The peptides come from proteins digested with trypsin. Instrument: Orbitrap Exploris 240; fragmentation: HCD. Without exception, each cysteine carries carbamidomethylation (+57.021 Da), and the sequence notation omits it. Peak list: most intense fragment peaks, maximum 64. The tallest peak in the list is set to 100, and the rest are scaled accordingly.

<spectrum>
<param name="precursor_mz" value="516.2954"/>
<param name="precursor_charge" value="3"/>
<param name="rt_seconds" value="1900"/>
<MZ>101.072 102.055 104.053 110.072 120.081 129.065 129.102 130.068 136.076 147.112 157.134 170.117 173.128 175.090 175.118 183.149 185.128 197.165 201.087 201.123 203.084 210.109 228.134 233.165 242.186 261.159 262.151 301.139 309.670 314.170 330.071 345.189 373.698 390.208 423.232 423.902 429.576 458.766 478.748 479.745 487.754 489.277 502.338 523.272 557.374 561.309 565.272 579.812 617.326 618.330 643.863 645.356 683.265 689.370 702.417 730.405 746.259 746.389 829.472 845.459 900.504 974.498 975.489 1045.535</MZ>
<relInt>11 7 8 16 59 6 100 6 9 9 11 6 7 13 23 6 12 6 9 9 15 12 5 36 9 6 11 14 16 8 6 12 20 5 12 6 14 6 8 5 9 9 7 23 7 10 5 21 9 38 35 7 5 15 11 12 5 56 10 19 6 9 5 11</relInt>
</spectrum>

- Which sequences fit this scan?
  {"FLKIAEVGAGGNKSR": 0.99}

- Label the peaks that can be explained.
  - int(GA-28), 101.07
- E immonium, 102.06
- F immonium, 120.08
- int(GA), 129.07
- int(IA-28), 157.13
- y(1), 175.12
- int(IA), 185.13
- int(AE), 201.09
- int(VGA), 228.13
- a(2), 233.17
- int(LK), 242.19
- b(2), 261.16
- y(2), 262.15
- y(6)^2+, 309.67
- int(IAE), 314.17
- y(7)^2+, 345.19
- y(8)^2+, 373.70
- y(9)^2+, 423.23
- y(13)^3+, 429.58
- y(10)-18^2+, 478.75
- y(10)^2+, 487.75
- b(4), 502.34
- y(11)^2+, 523.27
- y(5), 561.31
- y(12)^2+, 579.81
- y(6), 618.33
- y(13)^2+, 643.86
- y(7), 689.37
- b(6), 702.42
- y(8), 746.39
- y(9), 845.46
- y(10), 974.50
- y(11), 1045.54